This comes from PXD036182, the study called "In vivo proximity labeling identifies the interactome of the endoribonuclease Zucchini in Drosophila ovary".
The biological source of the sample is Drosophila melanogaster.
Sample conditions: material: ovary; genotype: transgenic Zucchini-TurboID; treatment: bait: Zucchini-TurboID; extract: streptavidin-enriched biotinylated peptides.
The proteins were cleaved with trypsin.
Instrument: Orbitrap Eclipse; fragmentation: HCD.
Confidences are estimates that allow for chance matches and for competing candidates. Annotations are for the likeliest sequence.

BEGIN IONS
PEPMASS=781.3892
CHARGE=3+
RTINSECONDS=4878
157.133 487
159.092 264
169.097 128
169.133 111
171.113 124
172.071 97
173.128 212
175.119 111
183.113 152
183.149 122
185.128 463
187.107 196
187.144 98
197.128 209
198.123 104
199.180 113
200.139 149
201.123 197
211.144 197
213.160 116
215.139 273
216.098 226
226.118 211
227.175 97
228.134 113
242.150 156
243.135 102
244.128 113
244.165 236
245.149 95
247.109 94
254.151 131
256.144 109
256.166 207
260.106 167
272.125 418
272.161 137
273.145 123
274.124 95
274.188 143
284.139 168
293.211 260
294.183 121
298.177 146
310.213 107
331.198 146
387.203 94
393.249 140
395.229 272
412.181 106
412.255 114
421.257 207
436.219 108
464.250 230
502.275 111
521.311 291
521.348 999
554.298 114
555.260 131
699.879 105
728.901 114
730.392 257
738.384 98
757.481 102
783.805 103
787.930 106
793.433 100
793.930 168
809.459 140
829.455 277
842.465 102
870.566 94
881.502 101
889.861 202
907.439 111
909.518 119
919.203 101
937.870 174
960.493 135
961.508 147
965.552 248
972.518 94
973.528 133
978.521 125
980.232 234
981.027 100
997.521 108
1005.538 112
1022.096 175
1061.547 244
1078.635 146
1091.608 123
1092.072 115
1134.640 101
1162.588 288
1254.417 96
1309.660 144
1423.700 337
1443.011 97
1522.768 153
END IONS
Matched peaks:
- y4, 502.275
- y6, 730.392
- y7, 829.455
- y8, 960.493
- y9, 1061.547
- y10, 1162.588
- y11, 1309.660
- y12, 1423.700
- y13, 1522.768
- b3, 272.125
- a3, 244.128
Possible identities: {"AAELGNYTVNFTTMVLDAFHK": 0.90}
Elemental formula: C106H160N26O32S | Mass error: +1.9 ppm | Share of listed intensity explained: 15% | Bonds covered: 10 of 20 | Protein's organism: Drosophila melanogaster